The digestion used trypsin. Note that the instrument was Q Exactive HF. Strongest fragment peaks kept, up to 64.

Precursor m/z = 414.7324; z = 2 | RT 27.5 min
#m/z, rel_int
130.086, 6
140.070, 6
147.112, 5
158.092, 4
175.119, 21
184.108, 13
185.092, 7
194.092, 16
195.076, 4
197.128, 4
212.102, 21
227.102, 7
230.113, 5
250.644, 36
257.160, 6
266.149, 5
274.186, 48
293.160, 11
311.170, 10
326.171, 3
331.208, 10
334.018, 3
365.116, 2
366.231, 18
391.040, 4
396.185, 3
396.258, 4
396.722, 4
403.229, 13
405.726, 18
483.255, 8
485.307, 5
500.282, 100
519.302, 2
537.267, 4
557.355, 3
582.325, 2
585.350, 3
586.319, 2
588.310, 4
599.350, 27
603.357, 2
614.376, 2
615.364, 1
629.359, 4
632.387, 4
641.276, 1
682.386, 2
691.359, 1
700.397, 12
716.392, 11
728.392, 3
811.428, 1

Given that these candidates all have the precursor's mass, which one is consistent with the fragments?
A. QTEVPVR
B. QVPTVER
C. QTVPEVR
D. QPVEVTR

C, which is QTVPEVR. Per candidate, the matched b and y ions number 5 for A, 3 for B, 8 for C and 3 for D.

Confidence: 99%
Annotated peaks:
175.12 y1+
274.19 y2+
403.23 y3+
500.28 y4+
250.64 y4++
599.35 y5+
700.40 y6+
230.11 b2+
158.09 y1-NH3+
257.16 y2-NH3+
483.26 y4-NH3+
582.33 y5-NH3+
682.39 y6-H2O+
212.10 b2-H2O+
311.17 b3-H2O+
537.27 b5-H2O+
405.73 prec-H2O++
197.13 internal-VP
227.10 internal-PE
326.17 internal-VPE